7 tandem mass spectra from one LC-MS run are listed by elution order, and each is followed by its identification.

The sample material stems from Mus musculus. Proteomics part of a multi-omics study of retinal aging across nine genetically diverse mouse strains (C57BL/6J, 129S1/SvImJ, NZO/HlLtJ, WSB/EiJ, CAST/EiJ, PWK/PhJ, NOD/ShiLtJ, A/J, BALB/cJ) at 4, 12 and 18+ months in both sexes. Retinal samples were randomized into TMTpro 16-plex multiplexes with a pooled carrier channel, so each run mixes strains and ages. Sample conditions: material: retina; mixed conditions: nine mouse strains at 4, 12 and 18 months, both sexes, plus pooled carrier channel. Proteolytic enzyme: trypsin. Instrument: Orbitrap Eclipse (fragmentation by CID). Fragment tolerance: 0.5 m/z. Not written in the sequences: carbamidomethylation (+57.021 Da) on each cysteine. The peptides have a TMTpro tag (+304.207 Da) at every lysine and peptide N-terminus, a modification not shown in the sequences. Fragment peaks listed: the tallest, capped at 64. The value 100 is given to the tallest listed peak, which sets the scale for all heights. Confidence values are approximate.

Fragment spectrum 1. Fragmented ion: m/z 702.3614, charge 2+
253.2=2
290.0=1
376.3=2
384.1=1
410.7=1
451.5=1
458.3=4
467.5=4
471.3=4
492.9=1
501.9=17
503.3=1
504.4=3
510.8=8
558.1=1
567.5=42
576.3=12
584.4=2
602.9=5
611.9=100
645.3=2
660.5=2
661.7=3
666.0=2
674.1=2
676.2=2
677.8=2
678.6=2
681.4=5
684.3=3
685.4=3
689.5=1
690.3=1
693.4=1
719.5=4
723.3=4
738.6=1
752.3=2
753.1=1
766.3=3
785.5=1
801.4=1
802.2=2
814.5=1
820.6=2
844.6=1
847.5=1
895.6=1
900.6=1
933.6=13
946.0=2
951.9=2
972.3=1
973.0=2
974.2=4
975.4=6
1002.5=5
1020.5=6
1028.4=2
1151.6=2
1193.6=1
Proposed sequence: AGAGSATLSMAY
Reliability: very likely
Theoretical neutral mass: 1402.7087 Da | Backbone bonds with an ion: 7 of 11 | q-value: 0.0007 | Measured neutral mass: 1402.708 Da
Peak identities: 933.6 b8; 1020.5 b9; 1002.5 b9-H2O; 471.3 y4; 719.5 b6; 504.4 b3; 820.6 b7; 1151.6 b10; 1028.4 y11

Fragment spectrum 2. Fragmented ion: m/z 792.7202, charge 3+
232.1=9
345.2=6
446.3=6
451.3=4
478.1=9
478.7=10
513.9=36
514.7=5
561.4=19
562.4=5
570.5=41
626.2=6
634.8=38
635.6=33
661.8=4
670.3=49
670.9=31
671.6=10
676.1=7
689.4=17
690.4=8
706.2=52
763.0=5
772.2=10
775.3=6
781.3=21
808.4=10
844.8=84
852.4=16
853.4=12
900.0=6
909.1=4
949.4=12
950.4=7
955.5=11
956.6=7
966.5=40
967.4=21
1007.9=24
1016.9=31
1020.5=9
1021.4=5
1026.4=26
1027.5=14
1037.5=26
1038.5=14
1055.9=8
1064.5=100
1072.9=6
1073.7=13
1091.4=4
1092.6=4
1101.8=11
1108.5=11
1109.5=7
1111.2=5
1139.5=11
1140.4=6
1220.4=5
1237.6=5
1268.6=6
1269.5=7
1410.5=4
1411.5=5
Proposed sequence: MEENFALEAANYQDTIGR
Reliability: near certain
Theoretical neutral mass: 2375.1388 Da | Backbone bonds with an ion: 14 of 17 | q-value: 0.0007 | Measured neutral mass: 2375.139 Da
Peak identities: 844.8 b12++; 706.2 b10++; 670.3 b9++; 570.5 b7++; 966.5 y8; 634.8 b8++; 513.9 b6++; 1016.9 b15++; 1026.4 b6; 1037.5 y9; 967.4 y8 isotope; 561.4 y5; 689.4 y6; 852.4 y7; 1027.5 b6 isotope; 1038.5 y9 isotope; 949.4 y8-NH3; 1108.5 y10; 955.5 b5; 1101.8 b17++; 1139.5 b7; 808.4 b4; 232.1 y2; 1020.5 y9-NH3; 690.4 y6 isotope; 1109.5 y10 isotope; 956.6 b5 isotope; 676.1 y12++; 950.4 y8-NH3 isotope; 1268.6 b8; 1140.4 b7 isotope; 345.2 y3; 446.3 y4; 1237.6 y11; 763.0 b11++; 1021.4 y9-NH3 isotope; 562.4 y5 isotope; 1092.6 b17-H2O++

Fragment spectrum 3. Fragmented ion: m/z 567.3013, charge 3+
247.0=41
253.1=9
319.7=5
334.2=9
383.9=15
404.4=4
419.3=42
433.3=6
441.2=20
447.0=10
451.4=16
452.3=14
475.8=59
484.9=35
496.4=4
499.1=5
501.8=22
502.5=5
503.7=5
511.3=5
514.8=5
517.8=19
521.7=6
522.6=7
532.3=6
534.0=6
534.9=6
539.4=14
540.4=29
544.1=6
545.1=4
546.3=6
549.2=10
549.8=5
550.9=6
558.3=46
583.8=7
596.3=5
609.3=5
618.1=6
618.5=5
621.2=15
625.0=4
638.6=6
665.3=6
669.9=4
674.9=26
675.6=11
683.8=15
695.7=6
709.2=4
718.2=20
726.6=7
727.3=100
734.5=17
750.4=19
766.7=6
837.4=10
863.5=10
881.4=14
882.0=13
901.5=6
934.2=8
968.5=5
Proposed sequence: AYVQALESSLSPM
Reliability: very likely
Theoretical neutral mass: 1698.8823 Da | Backbone bonds with an ion: 9 of 12 | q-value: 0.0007 | Measured neutral mass: 1698.882 Da
Peak identities: 727.3 b11++; 475.8 b6++; 419.3 b5++; 247.0 y2; 540.4 b7++; 674.9 b10-H2O++; 750.4 y7; 621.2 y6; 683.8 b10++; 383.9 b4++; 539.4 b2; 863.5 y8; 837.4 b5; 447.0 y4; 334.2 y3; 583.8 b8++; 511.3 a2

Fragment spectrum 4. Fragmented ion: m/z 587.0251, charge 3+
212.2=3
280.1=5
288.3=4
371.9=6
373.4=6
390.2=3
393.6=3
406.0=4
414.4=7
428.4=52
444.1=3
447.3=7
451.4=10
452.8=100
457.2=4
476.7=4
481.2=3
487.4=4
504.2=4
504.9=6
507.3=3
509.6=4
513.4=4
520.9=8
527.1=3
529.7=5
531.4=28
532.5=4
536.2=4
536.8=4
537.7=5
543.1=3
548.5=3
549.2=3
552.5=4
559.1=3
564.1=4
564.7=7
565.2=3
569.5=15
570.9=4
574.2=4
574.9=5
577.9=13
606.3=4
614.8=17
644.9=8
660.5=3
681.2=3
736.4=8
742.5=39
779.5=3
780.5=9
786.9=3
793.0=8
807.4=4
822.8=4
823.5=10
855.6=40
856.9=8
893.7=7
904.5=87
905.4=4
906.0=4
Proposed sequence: LIPNIPFQMLLR
Reliability: near certain
Theoretical neutral mass: 1758.0551 Da | Backbone bonds with an ion: 6 of 11 | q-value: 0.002 | Measured neutral mass: 1758.053 Da
Peak identities: 452.8 y7++; 904.5 y7; 428.4 b5++; 855.6 b5; 742.5 b4; 531.4 b2; 614.8 y10++ or b8++; 905.4 y7 isotope; 288.3 y2; 807.4 y6; 660.5 y5

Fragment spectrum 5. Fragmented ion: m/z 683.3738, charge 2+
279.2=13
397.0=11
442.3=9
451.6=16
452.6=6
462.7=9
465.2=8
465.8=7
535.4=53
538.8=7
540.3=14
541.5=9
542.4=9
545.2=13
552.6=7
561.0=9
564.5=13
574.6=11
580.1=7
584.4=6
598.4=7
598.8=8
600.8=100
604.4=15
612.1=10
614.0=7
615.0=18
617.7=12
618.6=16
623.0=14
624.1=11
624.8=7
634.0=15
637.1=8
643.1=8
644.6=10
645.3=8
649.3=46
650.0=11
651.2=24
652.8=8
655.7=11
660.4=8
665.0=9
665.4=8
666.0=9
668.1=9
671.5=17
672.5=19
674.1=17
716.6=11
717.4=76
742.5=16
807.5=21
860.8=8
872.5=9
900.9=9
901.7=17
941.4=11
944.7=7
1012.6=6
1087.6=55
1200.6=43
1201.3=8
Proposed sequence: LGELPSWIM[Oxidation]
Reliability: near certain
Theoretical neutral mass: 1364.7335 Da | Backbone bonds with an ion: 5 of 8 | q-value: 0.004 | Measured neutral mass: 1364.733 Da
Peak identities: 717.4 b4; 1087.6 b7; 649.3 y5; 1200.6 b8; 901.7 b6; 604.4 b3; 279.2 y2; 465.2 y3

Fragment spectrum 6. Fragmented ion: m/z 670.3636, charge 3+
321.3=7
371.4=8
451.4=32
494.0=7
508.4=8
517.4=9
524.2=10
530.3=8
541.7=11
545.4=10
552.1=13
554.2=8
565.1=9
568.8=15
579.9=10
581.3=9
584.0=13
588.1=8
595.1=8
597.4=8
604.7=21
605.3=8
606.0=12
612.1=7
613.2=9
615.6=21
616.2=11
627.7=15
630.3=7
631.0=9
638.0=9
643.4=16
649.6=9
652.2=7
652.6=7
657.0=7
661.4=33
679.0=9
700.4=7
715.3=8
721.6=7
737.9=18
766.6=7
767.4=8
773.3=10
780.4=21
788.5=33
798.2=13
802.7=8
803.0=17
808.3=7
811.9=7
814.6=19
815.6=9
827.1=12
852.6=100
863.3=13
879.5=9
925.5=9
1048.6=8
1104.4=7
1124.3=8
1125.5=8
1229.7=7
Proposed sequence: VIISAPSADAPMFVMGV
Reliability: very likely
Theoretical neutral mass: 2008.0698 Da | Backbone bonds with an ion: 9 of 16 | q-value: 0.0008 | Measured neutral mass: 2008.069 Da
Peak identities: 852.6 b14++; 788.5 b5; 780.4 y7; 615.6 b10++; 803.0 b13++; 552.1 y5; 579.9 b9++; 517.4 b2; 1124.3 y11; 630.3 b3; 1229.7 b10

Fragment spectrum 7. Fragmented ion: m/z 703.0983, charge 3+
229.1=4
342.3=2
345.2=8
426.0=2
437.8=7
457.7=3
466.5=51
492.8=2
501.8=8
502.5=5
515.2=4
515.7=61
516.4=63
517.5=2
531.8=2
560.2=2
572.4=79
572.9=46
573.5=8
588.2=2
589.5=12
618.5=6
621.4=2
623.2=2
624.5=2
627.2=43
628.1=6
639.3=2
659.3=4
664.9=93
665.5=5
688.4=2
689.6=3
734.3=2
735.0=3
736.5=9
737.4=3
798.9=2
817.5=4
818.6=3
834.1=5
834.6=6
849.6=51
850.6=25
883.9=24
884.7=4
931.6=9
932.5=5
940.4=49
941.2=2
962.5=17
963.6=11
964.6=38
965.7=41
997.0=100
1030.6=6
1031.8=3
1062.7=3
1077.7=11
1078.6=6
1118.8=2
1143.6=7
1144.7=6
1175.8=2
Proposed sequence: VTIAQGGVLPNIQAVLLP
Reliability: very likely
Theoretical neutral mass: 2106.2737 Da | Backbone bonds with an ion: 10 of 17 | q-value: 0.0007 | Measured neutral mass: 2106.273 Da
Peak identities: 997.0 b17++; 572.4 b9++; 466.5 b7++; 849.6 y8-H2O; 940.4 b16++; 964.6 y9; 850.6 y8-H2O isotope; 883.9 b15++; 1077.7 y10; 931.6 b7; 736.5 y7-NH3; 1143.6 b9; 1030.6 b8; 1078.6 y10 isotope; 618.5 b3; 932.5 b7 isotope; 834.1 b14++; 817.5 b5; 229.1 y2; 1031.8 b8 isotope; 689.6 b4; 737.4 y7-NH3 isotope; 342.3 y3